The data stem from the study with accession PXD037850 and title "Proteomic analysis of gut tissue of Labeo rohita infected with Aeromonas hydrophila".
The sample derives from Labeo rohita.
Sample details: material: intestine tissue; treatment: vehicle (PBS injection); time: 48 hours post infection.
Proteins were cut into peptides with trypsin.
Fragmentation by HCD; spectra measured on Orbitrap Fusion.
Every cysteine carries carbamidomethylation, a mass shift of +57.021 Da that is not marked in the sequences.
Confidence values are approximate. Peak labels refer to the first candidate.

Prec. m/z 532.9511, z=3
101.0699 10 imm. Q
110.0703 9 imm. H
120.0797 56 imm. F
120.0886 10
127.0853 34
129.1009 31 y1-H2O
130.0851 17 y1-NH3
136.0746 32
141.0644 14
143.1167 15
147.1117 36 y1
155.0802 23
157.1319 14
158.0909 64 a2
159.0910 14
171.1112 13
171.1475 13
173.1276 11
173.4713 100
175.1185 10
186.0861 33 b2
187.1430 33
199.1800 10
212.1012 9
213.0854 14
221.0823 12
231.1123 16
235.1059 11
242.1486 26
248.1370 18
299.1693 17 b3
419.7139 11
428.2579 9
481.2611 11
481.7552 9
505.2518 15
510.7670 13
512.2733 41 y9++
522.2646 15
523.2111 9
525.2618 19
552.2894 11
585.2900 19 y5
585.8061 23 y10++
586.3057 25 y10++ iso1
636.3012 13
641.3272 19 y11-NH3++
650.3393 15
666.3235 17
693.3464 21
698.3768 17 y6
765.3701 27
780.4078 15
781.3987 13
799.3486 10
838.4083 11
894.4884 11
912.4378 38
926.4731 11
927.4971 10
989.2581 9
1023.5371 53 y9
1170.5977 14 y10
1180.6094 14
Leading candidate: NALQFPDLLHETAK
Match probability: 0.99
PTMs: none
Chemical formula: C72H113N19O22
Calculated mass: 1595.8308 Da
Precursor error: +0.4 ppm
Share of listed intensity explained: 37%
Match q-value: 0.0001
Protein match: Isoleucine--tRNA cytoplasmic (ROHU_016586, A0A498NJC2)
Protein positions: 285-298
Species: Labeo rohita
Measured neutral mass: 1595.831 Da
Residues the ladder does not order: N1-A2, P6-L8, H10-A13